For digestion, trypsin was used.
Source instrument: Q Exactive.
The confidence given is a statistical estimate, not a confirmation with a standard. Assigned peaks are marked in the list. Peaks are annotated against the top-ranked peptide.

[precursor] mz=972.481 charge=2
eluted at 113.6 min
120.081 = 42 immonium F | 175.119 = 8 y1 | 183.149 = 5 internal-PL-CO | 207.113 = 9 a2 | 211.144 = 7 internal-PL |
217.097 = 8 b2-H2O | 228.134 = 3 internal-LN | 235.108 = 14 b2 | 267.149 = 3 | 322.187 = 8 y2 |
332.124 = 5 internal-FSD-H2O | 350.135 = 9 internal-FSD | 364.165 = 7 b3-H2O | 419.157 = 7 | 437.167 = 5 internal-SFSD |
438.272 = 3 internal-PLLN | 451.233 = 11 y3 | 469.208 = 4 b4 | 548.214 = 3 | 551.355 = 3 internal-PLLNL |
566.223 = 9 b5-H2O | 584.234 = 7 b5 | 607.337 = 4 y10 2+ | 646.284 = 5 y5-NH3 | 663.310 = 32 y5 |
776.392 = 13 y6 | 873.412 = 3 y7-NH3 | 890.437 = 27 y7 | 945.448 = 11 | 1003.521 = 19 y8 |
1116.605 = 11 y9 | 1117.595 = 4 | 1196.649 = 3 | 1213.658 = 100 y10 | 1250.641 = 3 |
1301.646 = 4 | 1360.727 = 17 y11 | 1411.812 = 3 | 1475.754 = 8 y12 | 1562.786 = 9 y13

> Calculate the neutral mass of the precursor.
From (m/z − 1.00728) × 2 we get 1942.947 Da.

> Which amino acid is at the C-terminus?
R, arginine.

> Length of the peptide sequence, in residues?
It has 16 residues.

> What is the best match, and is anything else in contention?
FSFSDFPLLNLPDEFR (confident)

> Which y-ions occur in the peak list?
y1, y2, y3, y5, y6, y7, y8, y9, y10, y11, y12 and y13.

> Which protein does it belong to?
Starch synthase, chloroplastic/amyloplastic (A0A3Q7IRF5), residues 265 to 280 (other genes whose proteins hold it: 2).

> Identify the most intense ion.
That peak, m/z 1213.658, is y10: the last 10 residues (PLLNLPDEFR), charge 1+.

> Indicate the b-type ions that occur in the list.
b2, b4 and b5.